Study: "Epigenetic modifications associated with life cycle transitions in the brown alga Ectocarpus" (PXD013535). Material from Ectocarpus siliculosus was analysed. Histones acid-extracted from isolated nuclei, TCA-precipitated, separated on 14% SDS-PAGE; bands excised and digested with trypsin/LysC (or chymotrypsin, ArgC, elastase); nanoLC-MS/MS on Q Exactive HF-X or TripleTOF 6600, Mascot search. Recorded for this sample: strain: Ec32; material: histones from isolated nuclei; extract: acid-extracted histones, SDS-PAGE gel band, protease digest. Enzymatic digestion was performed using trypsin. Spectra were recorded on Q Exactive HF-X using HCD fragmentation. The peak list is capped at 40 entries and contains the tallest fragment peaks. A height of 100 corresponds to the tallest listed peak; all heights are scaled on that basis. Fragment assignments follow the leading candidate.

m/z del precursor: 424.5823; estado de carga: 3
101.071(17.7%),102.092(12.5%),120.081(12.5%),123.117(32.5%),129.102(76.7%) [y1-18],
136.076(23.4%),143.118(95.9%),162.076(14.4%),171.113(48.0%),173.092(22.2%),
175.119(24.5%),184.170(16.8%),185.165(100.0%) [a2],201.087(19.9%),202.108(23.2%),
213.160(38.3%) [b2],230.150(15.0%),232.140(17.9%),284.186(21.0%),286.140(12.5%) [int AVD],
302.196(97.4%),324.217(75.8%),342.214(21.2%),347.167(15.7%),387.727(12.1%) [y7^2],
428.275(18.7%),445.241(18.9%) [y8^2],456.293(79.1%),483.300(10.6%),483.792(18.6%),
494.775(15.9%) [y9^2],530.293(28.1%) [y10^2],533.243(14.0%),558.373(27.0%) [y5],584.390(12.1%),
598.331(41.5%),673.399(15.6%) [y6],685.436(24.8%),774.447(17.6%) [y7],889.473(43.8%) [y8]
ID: LVAVDTDGVRVK
Reliability: 99%
Calculated monoisotopic mass: 1270.7245 Da
Mass error: +0.4 ppm
Intensity explained: 32%
Cleavages seen: 6 of 11
Protein match: FtsH protease (FTSH, D8LBE1)
Species: Ectocarpus siliculosus
Order not shown by the fragments: L1-V2, G8-K12
Probably mixed in: VLRDNIQGITKPAIR (4+), giving y1 175.119, y4 456.293, y5 584.390, b5 598.331, y6 685.436